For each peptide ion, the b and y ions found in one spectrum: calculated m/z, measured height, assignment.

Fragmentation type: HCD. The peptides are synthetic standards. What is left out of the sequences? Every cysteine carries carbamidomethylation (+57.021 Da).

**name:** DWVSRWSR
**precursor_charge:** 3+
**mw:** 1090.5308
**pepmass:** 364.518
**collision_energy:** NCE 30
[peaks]
488.76(7) y(7) 2+
448.23(9) y(3)
395.72(100) y(6) 2+
346.19(26) y(5) 2+
302.67(2) y(4) 2+
302.11(5) b(2)
262.15(4) y(2)
175.12(10) y(1)
$$$$

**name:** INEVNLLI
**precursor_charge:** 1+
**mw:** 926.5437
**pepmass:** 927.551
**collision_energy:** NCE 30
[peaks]
796.46(39) b(7)
683.37(52) b(6)
570.29(76) b(5)
456.25(100) b(4)
357.18(63) b(3)
245.19(11) y(2)
228.13(55) b(2)
$$$$

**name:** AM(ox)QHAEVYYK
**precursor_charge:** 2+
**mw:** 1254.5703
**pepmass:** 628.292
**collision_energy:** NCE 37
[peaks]
1037.51(7) y(8)
946.41(22) b(8)
909.45(37) y(7)
783.35(63) b(7)
772.39(46) y(6)
701.35(20) y(5)
684.28(60) b(6)
592.77(4) y(9) 2+
572.31(20) y(4)
555.23(22) b(5)
519.26(4) y(8) 2+
484.20(23) b(4)
473.24(37) y(3)
455.23(22) y(7) 2+
347.14(10) b(3)
342.64(8) b(6) 2+
310.18(97) y(2)
219.08(25) b(2)
147.11(100) y(1)
$$$$

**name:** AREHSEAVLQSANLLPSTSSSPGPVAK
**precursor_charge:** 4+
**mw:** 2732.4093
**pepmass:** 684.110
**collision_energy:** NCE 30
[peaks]
1227.66(2) y(13)
1121.57(5) b(10)
1114.57(78) y(12)
1017.52(10) y(11)
993.51(11) b(9)
930.49(10) y(10)
880.43(16) b(8)
829.44(12) y(9)
810.43(16) b(15) 2+
781.36(5) b(7)
753.89(72) b(14) 2+
742.41(10) y(8)
710.32(3) b(6)
697.34(100) b(13) 2+
655.38(9) y(7)
640.32(17) b(12) 2+
614.33(3) y(13) 2+
604.80(19) b(11) 2+
568.35(33) y(6)
561.29(27) b(10) 2+
557.79(42) y(12) 2+
502.93(25) b(14) 3+
497.26(13) b(9) 2+
494.25(3) b(4)
471.29(4) y(5)
465.23(3) b(13) 3+
440.72(15) b(8) 2+
427.22(3) b(12) 3+
414.27(3) y(4)
403.54(2) b(11) 3+
391.18(13) b(7) 2+
374.53(2) b(10) 3+
355.66(3) b(6) 2+
284.68(3) y(6) 2+
218.15(3) y(2)
147.11(3) y(1)
$$$$

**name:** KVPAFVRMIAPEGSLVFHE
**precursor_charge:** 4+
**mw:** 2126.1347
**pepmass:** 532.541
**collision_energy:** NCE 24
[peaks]
917.44(3) y(8)
798.95(8) b(15) 2+
788.39(18) y(7)
742.41(32) b(14) 2+
731.37(5) y(6)
698.89(22) b(13) 2+
670.38(23) b(12) 2+
660.70(2) b(18) 3+
644.34(18) y(5)
642.40(1) b(6)
634.00(3) y(17) 3+
605.86(4) b(11) 2+
557.33(100) b(10) 2+
543.33(6) b(5)
532.97(16) b(15) 3+
531.26(55) y(4)
521.82(12) b(9) 2+
507.75(19) y(9) 2+
495.27(4) b(14) 3+
466.26(5) b(13) 3+
465.27(2) b(8) 2+
447.26(6) b(12) 3+
432.19(28) y(3)
404.24(2) b(11) 3+
394.70(5) y(7) 2+
371.89(3) b(10) 3+
366.19(6) y(6) 2+
322.67(12) y(5) 2+
285.12(10) y(2)
266.13(4) y(4) 2+
228.17(6) b(2)
148.06(18) y(1)
$$$$

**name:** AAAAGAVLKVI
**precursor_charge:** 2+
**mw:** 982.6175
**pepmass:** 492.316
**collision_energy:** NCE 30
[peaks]
841.55(17) y(9)
770.51(31) y(8)
753.46(100) b(9)
699.48(53) y(7)
642.45(7) y(6)
571.42(15) y(5)
413.21(11) b(6)
385.76(5) y(8) 2+
342.18(11) b(5)
285.16(27) b(4)
231.17(24) y(2)
214.12(88) b(3)
143.08(71) b(2)
$$$$

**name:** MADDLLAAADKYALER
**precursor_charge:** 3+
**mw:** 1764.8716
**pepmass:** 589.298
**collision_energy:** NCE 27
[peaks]
1220.66(2) y(11)
1107.58(11) y(10)
1036.54(9) y(9)
965.51(7) y(8)
894.47(5) y(7)
817.92(96) y(15) 2+
782.40(100) y(14) 2+
779.44(5) y(6)
724.89(18) y(13) 2+
667.38(16) y(12) 2+
651.35(7) y(5)
610.84(25) y(11) 2+
554.29(18) y(10) 2+
546.22(2) b(5)
518.77(6) y(9) 2+
488.28(4) y(4)
483.26(3) y(8) 2+
433.14(4) b(4)
417.25(1) y(3)
390.22(2) y(6) 2+
318.11(5) b(3)
304.16(1) y(2)
203.08(20) b(2)
175.12(3) y(1)
$$$$